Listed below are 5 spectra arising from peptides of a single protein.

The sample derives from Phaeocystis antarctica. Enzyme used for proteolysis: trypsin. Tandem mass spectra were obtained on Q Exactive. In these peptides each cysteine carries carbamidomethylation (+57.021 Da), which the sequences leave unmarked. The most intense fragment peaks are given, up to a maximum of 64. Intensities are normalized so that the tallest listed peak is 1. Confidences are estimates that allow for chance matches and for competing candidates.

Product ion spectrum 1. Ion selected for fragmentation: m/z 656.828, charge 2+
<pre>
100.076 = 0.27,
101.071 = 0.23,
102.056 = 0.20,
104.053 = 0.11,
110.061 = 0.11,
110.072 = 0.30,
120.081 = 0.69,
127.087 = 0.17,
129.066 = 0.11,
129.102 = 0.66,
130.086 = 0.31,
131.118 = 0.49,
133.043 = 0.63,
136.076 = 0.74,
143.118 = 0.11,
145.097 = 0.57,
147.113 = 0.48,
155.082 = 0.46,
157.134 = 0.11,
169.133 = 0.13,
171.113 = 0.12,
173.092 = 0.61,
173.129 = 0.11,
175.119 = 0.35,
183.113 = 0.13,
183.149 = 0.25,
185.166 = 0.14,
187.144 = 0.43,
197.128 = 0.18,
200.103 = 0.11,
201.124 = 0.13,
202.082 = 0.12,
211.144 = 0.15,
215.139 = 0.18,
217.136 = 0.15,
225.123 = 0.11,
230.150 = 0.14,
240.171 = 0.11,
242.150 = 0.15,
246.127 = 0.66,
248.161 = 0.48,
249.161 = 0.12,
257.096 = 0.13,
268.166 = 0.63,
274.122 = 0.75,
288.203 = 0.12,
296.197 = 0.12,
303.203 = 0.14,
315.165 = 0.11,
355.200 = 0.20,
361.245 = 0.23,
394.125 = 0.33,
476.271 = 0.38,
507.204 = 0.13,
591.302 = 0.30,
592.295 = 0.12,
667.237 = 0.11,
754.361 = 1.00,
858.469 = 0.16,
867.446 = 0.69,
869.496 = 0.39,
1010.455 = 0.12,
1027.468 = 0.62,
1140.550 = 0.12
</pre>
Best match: ATLCIYDDLTK 0.99
Ions assigned:
<pre>
100.076 = 0.27 <unassigned>,
101.071 = 0.23 <unassigned>,
102.056 = 0.20 <unassigned>,
104.053 = 0.11 <unassigned>,
110.061 = 0.11 <unassigned>,
110.072 = 0.30 <unassigned>,
120.081 = 0.69 <unassigned>,
127.087 = 0.17 <unassigned>,
129.066 = 0.11 <unassigned>,
129.102 = 0.66 <y1-H2O>,
130.086 = 0.31 <y1-NH3>,
131.118 = 0.49 <unassigned>,
133.043 = 0.63 <Imm-C(cam)>,
136.076 = 0.74 <Imm-Y>,
143.118 = 0.11 <unassigned>,
145.097 = 0.57 <a2>,
147.113 = 0.48 <y1>,
155.082 = 0.46 <b2-H2O>,
157.134 = 0.11 <unassigned>,
169.133 = 0.13 <unassigned>,
171.113 = 0.12 <unassigned>,
173.092 = 0.61 <b2>,
173.129 = 0.11 <unassigned>,
175.119 = 0.35 <unassigned>,
183.113 = 0.13 <unassigned>,
183.149 = 0.25 <unassigned>,
185.166 = 0.14 <unassigned>,
187.144 = 0.43 <internal TL-CO>,
197.128 = 0.18 <internal TL-H2O>,
200.103 = 0.11 <unassigned>,
201.124 = 0.13 <unassigned>,
202.082 = 0.12 <unassigned>,
211.144 = 0.15 <unassigned>,
215.139 = 0.18 <internal TL>,
217.136 = 0.15 <unassigned>,
225.123 = 0.11 <unassigned>,
230.150 = 0.14 <y2-H2O>,
240.171 = 0.11 <unassigned>,
242.150 = 0.15 <unassigned>,
246.127 = 0.66 <internal LC-CO>,
248.161 = 0.48 <y2>,
249.161 = 0.12 <unassigned>,
257.096 = 0.13 <unassigned>,
268.166 = 0.63 <b3-H2O>,
274.122 = 0.75 <internal LC>,
288.203 = 0.12 <unassigned>,
296.197 = 0.12 <unassigned>,
303.203 = 0.14 <unassigned>,
315.165 = 0.11 <unassigned>,
355.200 = 0.20 <unassigned>,
361.245 = 0.23 <y3>,
394.125 = 0.33 <internal YDD>,
476.271 = 0.38 <y4>,
507.204 = 0.13 <unassigned>,
591.302 = 0.30 <y5>,
592.295 = 0.12 <unassigned>,
667.237 = 0.11 <unassigned>,
754.361 = 1.00 <y6>,
858.469 = 0.16 <unassigned>,
867.446 = 0.69 <y7>,
869.496 = 0.39 <unassigned>,
1010.455 = 0.12 <y8-NH3>,
1027.468 = 0.62 <y8>,
1140.550 = 0.12 <y9>
</pre>

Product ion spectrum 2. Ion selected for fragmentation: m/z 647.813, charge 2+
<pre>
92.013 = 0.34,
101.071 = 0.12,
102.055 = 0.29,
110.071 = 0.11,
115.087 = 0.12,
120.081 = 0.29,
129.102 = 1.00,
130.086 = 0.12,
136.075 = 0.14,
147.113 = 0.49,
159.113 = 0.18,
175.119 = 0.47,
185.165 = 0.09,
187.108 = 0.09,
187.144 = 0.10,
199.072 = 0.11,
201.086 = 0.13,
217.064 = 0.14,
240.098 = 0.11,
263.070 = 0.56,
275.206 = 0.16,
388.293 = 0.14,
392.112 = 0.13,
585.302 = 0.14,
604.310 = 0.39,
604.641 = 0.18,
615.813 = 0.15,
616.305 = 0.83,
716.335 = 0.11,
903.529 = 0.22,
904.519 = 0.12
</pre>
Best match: M(ox)DEGSEELLKK 0.99
Ions assigned:
<pre>
92.013 = 0.34 <unassigned>,
101.071 = 0.12 <unassigned>,
102.055 = 0.29 <Imm-E>,
110.071 = 0.11 <unassigned>,
115.087 = 0.12 <unassigned>,
120.081 = 0.29 <unassigned>,
129.102 = 1.00 <y1-H2O>,
130.086 = 0.12 <y1-NH3>,
136.075 = 0.14 <unassigned>,
147.113 = 0.49 <y1>,
159.113 = 0.18 <unassigned>,
175.119 = 0.47 <unassigned>,
185.165 = 0.09 <unassigned>,
187.108 = 0.09 <unassigned>,
187.144 = 0.10 <unassigned>,
199.072 = 0.11 <b2-CH4SO>,
201.086 = 0.13 <unassigned>,
217.064 = 0.14 <unassigned>,
240.098 = 0.11 <unassigned>,
263.070 = 0.56 <b2>,
275.206 = 0.16 <y2>,
388.293 = 0.14 <y3>,
392.112 = 0.13 <b3>,
585.302 = 0.14 <unassigned>,
604.310 = 0.39 <unassigned>,
604.641 = 0.18 <unassigned>,
615.813 = 0.15 <precursor-CH4SO^2+>,
616.305 = 0.83 <unassigned>,
716.335 = 0.11 <unassigned>,
903.529 = 0.22 <y8>,
904.519 = 0.12 <unassigned>
</pre>

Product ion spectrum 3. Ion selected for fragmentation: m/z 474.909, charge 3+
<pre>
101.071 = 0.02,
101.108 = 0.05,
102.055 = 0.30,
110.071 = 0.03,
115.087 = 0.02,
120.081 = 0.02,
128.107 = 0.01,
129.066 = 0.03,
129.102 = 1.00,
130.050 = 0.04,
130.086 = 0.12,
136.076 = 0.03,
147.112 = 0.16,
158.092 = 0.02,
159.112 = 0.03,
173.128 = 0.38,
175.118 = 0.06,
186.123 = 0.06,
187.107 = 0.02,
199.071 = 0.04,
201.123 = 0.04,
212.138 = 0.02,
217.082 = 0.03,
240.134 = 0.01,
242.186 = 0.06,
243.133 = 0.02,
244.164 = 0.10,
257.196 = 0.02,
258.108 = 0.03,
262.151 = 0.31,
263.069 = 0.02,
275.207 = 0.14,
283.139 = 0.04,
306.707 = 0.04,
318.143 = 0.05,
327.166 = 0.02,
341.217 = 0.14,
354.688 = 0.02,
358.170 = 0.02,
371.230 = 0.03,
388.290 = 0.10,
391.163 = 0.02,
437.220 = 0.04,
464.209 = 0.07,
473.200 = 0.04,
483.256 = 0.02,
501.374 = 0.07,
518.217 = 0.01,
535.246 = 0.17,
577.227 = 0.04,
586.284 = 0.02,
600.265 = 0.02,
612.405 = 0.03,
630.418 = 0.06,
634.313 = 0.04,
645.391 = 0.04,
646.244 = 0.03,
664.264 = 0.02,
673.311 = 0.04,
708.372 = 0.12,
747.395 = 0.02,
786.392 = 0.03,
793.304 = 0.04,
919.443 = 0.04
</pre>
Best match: KM(ox)DEGSEELLKK 0.99
Ions assigned:
<pre>
101.071 = 0.02 <unassigned>,
101.108 = 0.05 <a1>,
102.055 = 0.30 <Imm-E>,
110.071 = 0.03 <unassigned>,
115.087 = 0.02 <unassigned>,
120.081 = 0.02 <unassigned>,
128.107 = 0.01 <unassigned>,
129.066 = 0.03 <unassigned>,
129.102 = 1.00 <y1-H2O>,
130.050 = 0.04 <unassigned>,
130.086 = 0.12 <y1-NH3>,
136.076 = 0.03 <unassigned>,
147.112 = 0.16 <y1>,
158.092 = 0.02 <unassigned>,
159.112 = 0.03 <unassigned>,
173.128 = 0.38 <unassigned>,
175.118 = 0.06 <unassigned>,
186.123 = 0.06 <unassigned>,
187.107 = 0.02 <unassigned>,
199.071 = 0.04 <unassigned>,
201.123 = 0.04 <unassigned>,
212.138 = 0.02 <b2-CH4SO>,
217.082 = 0.03 <unassigned>,
240.134 = 0.01 <unassigned>,
242.186 = 0.06 <unassigned>,
243.133 = 0.02 <unassigned>,
244.164 = 0.10 <unassigned>,
257.196 = 0.02 <y2-H2O>,
258.108 = 0.03 <unassigned>,
262.151 = 0.31 <unassigned>,
263.069 = 0.02 <unassigned>,
275.207 = 0.14 <y2>,
283.139 = 0.04 <unassigned>,
306.707 = 0.04 <y5-H2O^2+>,
318.143 = 0.05 <unassigned>,
327.166 = 0.02 <b3-CH4SO>,
341.217 = 0.14 <unassigned>,
354.688 = 0.02 <unassigned>,
358.170 = 0.02 <unassigned>,
371.230 = 0.03 <y6-H2O^2+>,
388.290 = 0.10 <y3>,
391.163 = 0.02 <b3>,
437.220 = 0.04 <unassigned>,
464.209 = 0.07 <unassigned>,
473.200 = 0.04 <unassigned>,
483.256 = 0.02 <unassigned>,
501.374 = 0.07 <y4>,
518.217 = 0.01 <b9^2+>,
535.246 = 0.17 <unassigned>,
577.227 = 0.04 <b5>,
586.284 = 0.02 <unassigned>,
600.265 = 0.02 <unassigned>,
612.405 = 0.03 <y5-H2O>,
630.418 = 0.06 <y5>,
634.313 = 0.04 <unassigned>,
645.391 = 0.04 <unassigned>,
646.244 = 0.03 <b6-H2O>,
664.264 = 0.02 <b6>,
673.311 = 0.04 <unassigned>,
708.372 = 0.12 <unassigned>,
747.395 = 0.02 <unassigned>,
786.392 = 0.03 <unassigned>,
793.304 = 0.04 <b7>,
919.443 = 0.04 <unassigned>
</pre>
Probable co-eluting peptide: SIDGKGDIVASDSR (3+, m/z 473.91): y1 175.118, b2 201.123, y2 262.151, y4 464.209, y5 535.246, y6 634.313, b7 673.311, y7 747.395, b8 786.392, y9 919.443

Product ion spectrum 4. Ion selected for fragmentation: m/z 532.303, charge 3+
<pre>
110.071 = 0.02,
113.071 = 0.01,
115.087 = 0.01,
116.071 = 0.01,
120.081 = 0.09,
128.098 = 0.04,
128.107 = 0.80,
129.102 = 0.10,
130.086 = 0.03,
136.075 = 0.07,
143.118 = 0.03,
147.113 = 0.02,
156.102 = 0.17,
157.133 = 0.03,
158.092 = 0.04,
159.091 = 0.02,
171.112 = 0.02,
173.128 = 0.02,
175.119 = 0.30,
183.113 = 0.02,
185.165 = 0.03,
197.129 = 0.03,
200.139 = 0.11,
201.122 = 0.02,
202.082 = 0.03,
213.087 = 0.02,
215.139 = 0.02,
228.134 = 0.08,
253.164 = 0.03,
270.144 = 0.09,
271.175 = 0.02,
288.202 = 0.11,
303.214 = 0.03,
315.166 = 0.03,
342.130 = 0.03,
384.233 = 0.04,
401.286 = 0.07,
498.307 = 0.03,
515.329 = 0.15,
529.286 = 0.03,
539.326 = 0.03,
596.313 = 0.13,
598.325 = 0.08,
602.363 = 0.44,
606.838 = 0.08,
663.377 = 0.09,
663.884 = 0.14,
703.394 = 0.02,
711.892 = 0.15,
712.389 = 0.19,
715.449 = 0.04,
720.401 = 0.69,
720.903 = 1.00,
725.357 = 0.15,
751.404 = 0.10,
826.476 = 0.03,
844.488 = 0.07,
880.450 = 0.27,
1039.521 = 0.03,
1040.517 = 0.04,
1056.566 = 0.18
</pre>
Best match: (ac)-INIRPDEISNIIR 0.99
Ions assigned:
<pre>
110.071 = 0.02 <unassigned>,
113.071 = 0.01 <unassigned>,
115.087 = 0.01 <unassigned>,
116.071 = 0.01 <unassigned>,
120.081 = 0.09 <unassigned>,
128.098 = 0.04 <unassigned>,
128.107 = 0.80 <a1>,
129.102 = 0.10 <unassigned>,
130.086 = 0.03 <unassigned>,
136.075 = 0.07 <unassigned>,
143.118 = 0.03 <unassigned>,
147.113 = 0.02 <unassigned>,
156.102 = 0.17 <b1>,
157.133 = 0.03 <unassigned>,
158.092 = 0.04 <y1-NH3>,
159.091 = 0.02 <unassigned>,
171.112 = 0.02 <unassigned>,
173.128 = 0.02 <internal IS-CO>,
175.119 = 0.30 <y1>,
183.113 = 0.02 <internal IS-H2O>,
185.165 = 0.03 <unassigned>,
197.129 = 0.03 <unassigned>,
200.139 = 0.11 <internal NI-CO>,
201.122 = 0.02 <internal IS>,
202.082 = 0.03 <internal SN>,
213.087 = 0.02 <internal PD>,
215.139 = 0.02 <unassigned>,
228.134 = 0.08 <internal NI>,
253.164 = 0.03 <unassigned>,
270.144 = 0.09 <b2>,
271.175 = 0.02 <y2-NH3>,
288.202 = 0.11 <y2>,
303.214 = 0.03 <unassigned>,
315.166 = 0.03 <internal ISN>,
342.130 = 0.03 <internal PDE>,
384.233 = 0.04 <internal NIR>,
401.286 = 0.07 <y3>,
498.307 = 0.03 <y4-NH3>,
515.329 = 0.15 <y4>,
529.286 = 0.03 <unassigned>,
539.326 = 0.03 <b4>,
596.313 = 0.13 <unassigned>,
598.325 = 0.08 <y10-NH3^2+>,
602.363 = 0.44 <y5>,
606.838 = 0.08 <y10^2+>,
663.377 = 0.09 <y11^2+>,
663.884 = 0.14 <y11^2+ isotope>,
703.394 = 0.02 <unassigned>,
711.892 = 0.15 <y12-NH3^2+>,
712.389 = 0.19 <y12-NH3^2+ isotope>,
715.449 = 0.04 <y6>,
720.401 = 0.69 <y12^2+>,
720.903 = 1.00 <y12^2+ isotope>,
725.357 = 0.15 <unassigned>,
751.404 = 0.10 <b6>,
826.476 = 0.03 <y7-H2O>,
844.488 = 0.07 <y7>,
880.450 = 0.27 <b7>,
1039.521 = 0.03 <unassigned>,
1040.517 = 0.04 <unassigned>,
1056.566 = 0.18 <y9>
</pre>

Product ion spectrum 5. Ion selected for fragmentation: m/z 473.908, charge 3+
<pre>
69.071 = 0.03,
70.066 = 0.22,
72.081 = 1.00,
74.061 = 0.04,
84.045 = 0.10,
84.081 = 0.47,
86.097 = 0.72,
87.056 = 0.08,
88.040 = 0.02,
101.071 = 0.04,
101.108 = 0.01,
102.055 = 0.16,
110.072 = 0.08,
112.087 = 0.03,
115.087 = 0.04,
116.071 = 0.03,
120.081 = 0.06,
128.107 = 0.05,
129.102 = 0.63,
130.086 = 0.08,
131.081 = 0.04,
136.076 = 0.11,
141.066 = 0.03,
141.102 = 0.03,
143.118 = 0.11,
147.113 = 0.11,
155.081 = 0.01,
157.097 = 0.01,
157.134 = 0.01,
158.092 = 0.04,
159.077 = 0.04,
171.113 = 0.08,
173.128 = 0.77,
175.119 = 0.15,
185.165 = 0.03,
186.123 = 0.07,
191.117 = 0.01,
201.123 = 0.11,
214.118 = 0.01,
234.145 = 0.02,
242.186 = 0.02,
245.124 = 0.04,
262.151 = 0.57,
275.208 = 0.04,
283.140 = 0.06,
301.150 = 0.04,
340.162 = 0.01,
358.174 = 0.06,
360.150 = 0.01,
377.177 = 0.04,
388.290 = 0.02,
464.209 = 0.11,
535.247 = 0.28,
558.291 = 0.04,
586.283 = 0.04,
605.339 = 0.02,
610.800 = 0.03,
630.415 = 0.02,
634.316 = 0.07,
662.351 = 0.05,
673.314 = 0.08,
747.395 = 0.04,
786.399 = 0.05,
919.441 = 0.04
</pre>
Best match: SIDGKGDIVASDSR 0.99
Ions assigned:
<pre>
69.071 = 0.03 <unassigned>,
70.066 = 0.22 <unassigned>,
72.081 = 1.00 <Imm-V>,
74.061 = 0.04 <unassigned>,
84.045 = 0.10 <unassigned>,
84.081 = 0.47 <Imm-K-NH3>,
86.097 = 0.72 <Imm-L/I>,
87.056 = 0.08 <unassigned>,
88.040 = 0.02 <Imm-D>,
101.071 = 0.04 <unassigned>,
101.108 = 0.01 <Imm-K>,
102.055 = 0.16 <unassigned>,
110.072 = 0.08 <unassigned>,
112.087 = 0.03 <Imm-R-NH3>,
115.087 = 0.04 <unassigned>,
116.071 = 0.03 <unassigned>,
120.081 = 0.06 <unassigned>,
128.107 = 0.05 <unassigned>,
129.102 = 0.63 <unassigned>,
130.086 = 0.08 <unassigned>,
131.081 = 0.04 <internal AS-CO>,
136.076 = 0.11 <unassigned>,
141.066 = 0.03 <internal AS-H2O>,
141.102 = 0.03 <unassigned>,
143.118 = 0.11 <internal VA-CO>,
147.113 = 0.11 <unassigned>,
155.081 = 0.01 <unassigned>,
157.097 = 0.01 <unassigned>,
157.134 = 0.01 <unassigned>,
158.092 = 0.04 <y1-NH3>,
159.077 = 0.04 <internal AS>,
171.113 = 0.08 <internal VA>,
173.128 = 0.77 <a2>,
175.119 = 0.15 <y1>,
185.165 = 0.03 <unassigned>,
186.123 = 0.07 <internal GK>,
191.117 = 0.01 <unassigned>,
201.123 = 0.11 <b2>,
214.118 = 0.01 <unassigned>,
234.145 = 0.02 <unassigned>,
242.186 = 0.02 <unassigned>,
245.124 = 0.04 <y2-NH3>,
262.151 = 0.57 <y2>,
275.208 = 0.04 <unassigned>,
283.140 = 0.06 <unassigned>,
301.150 = 0.04 <internal DGK>,
340.162 = 0.01 <unassigned>,
358.174 = 0.06 <internal DGKG>,
360.150 = 0.01 <y3-NH3>,
377.177 = 0.04 <y3>,
388.290 = 0.02 <unassigned>,
464.209 = 0.11 <y4>,
535.247 = 0.28 <y5>,
558.291 = 0.04 <b6>,
586.283 = 0.04 <unassigned>,
605.339 = 0.02 <unassigned>,
610.800 = 0.03 <unassigned>,
630.415 = 0.02 <unassigned>,
634.316 = 0.07 <y6>,
662.351 = 0.05 <unassigned>,
673.314 = 0.08 <b7>,
747.395 = 0.04 <y7>,
786.399 = 0.05 <b8>,
919.441 = 0.04 <y9>
</pre>

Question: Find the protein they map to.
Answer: ATP synthase subunit alpha (atpA, G9FIC2).

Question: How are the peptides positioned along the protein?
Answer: INIRPDEISNIIR (2-14), SIDGKGDIVASDSR (115-128), ATLCIYDDLTK (256-266), KMDEGSEELLKK (481-492), MDEGSEELLKK (482-492).

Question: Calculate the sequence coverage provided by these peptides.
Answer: Covered: 50 of 501 residues = 10%.